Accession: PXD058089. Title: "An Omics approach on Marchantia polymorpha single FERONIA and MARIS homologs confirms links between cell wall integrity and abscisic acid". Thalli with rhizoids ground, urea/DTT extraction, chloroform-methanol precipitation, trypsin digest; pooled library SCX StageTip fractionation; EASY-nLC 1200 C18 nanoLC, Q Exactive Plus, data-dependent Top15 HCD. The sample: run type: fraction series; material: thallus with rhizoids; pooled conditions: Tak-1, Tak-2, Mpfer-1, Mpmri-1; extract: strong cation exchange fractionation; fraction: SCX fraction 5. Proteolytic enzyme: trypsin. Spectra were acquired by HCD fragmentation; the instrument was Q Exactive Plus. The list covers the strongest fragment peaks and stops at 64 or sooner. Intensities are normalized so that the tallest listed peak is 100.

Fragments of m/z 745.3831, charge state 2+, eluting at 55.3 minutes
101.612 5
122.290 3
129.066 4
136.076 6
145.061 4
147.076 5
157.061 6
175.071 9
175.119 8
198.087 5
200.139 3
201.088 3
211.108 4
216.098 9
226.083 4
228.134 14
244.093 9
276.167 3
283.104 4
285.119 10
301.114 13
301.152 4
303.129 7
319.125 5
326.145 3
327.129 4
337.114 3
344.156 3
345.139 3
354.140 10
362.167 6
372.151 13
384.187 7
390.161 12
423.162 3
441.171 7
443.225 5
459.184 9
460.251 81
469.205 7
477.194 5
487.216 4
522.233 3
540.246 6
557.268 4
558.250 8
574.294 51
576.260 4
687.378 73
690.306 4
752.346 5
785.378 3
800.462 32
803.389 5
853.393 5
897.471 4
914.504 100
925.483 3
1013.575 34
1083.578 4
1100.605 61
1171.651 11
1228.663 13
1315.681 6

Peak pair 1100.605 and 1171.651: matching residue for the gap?
Here the gap is 71.046, a match for alanine (A) with its residue mass of 71.037.

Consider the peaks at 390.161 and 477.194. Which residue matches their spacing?
The gap amounts to 87.033; the matching residue is serine (S) at residue mass 87.032.

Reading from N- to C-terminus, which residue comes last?
Arginine [R].

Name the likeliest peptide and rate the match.
SSSGASVNILNPSTR
Reliability: almost certain

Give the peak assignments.
914.504 y8
460.251 y4
687.378 y6
1100.605 y10
574.294 y5
1013.575 y9
800.462 y7
228.134 internal-NI
1228.663 y12
301.114 b4-H2O
372.151 b5-H2O
390.161 b5
1171.651 y11
216.098 internal-SGA
459.184 b6-H2O
244.093 b3-H2O
175.071 b2
558.250 b7-H2O
175.119 y1
303.129 internal-SSGA
157.061 b2-H2O
362.167 a5
443.225 y4-NH3
147.076 a2
803.389 b9
319.125 b4
198.087 internal-SGA-H2O
477.194 b6
897.471 y8-NH3
690.306 b8
129.066 internal-GA
301.152 internal-SVN
576.260 b7
1083.578 y10-NH3
145.061 internal-SG
557.268 y5-NH3
276.167 y2
200.139 internal-NI-CO
785.378 b9-H2O